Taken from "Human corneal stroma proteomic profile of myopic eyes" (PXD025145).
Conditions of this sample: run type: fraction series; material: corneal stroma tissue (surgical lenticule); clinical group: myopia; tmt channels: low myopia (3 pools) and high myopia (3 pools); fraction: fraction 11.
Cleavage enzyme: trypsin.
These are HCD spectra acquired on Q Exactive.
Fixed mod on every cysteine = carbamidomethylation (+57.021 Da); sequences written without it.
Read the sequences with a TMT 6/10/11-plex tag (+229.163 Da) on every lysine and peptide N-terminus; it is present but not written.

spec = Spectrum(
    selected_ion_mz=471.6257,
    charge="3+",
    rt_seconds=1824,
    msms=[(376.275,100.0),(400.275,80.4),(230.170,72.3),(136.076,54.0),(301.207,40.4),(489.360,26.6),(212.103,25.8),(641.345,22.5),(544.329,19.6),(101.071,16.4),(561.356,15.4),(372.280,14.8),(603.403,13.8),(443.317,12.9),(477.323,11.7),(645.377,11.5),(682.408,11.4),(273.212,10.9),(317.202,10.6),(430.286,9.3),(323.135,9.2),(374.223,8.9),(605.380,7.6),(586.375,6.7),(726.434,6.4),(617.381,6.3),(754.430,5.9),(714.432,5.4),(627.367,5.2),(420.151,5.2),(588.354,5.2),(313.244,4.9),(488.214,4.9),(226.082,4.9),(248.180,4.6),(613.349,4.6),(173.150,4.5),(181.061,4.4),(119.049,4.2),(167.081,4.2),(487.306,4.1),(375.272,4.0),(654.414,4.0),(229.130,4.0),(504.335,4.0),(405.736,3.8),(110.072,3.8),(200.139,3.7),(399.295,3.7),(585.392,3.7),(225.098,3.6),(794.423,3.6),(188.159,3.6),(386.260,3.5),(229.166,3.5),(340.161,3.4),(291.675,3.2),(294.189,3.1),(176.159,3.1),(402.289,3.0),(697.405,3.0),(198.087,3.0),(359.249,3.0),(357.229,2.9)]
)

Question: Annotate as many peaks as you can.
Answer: 101.071 [Imm-Q]; 212.103 [int(PN)]; 230.170 [cleaved tag]; 273.212 [a1]; 301.207 [b1]; 340.161 [int(PNQ)]; 359.249 [y1-NH3]; 372.280 [a2]; 376.275 [y1]; 400.275 [b2]; 443.317 [a3]; 489.360 [y2]; 585.392 [y3-H2O]; 586.375 [y3-NH3]; 603.403 [y3]; 654.414 [a5]; 682.408 [b5]; 714.432 [y4-NH3]

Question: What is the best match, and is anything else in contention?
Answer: AVAPNQNLK
Estimated probability: 0.99
Alternatives: none in contention